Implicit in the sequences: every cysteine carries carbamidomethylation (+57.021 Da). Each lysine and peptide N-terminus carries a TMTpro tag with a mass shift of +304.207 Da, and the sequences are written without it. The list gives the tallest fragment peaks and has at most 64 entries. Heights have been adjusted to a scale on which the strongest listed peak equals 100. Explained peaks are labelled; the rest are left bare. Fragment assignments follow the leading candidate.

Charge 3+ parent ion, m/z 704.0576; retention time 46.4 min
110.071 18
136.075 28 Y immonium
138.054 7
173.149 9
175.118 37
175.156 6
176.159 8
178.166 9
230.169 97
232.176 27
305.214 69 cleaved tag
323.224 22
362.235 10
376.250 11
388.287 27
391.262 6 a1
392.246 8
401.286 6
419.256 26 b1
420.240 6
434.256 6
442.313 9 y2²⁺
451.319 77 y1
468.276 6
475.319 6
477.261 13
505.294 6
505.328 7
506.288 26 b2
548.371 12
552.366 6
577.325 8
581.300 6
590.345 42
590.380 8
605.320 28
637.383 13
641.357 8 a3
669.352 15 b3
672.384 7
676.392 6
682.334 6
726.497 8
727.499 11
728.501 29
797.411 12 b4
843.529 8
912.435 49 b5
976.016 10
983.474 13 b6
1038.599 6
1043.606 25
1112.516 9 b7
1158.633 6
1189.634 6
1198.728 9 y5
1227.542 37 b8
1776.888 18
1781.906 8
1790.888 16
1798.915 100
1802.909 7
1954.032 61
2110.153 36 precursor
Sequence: NSYQDAEDKK
Estimated probability: 99%
Modified residues: only the fixed ones | Calculated monoisotopic mass: 2109.1524 Da | Error: -0.7 ppm | Share of listed intensity explained: 34% | Cleavages seen: 9 of 9 | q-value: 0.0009 | Taxon: Mus musculus

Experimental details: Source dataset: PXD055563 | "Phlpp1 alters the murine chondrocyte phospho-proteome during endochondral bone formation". Sample from Mus musculus. The sample: material: chondrocytes; extract: total protein (unenriched); fraction: 12. Proteolysis: trypsin. The mass spectrometer was Orbitrap Fusion Lumos.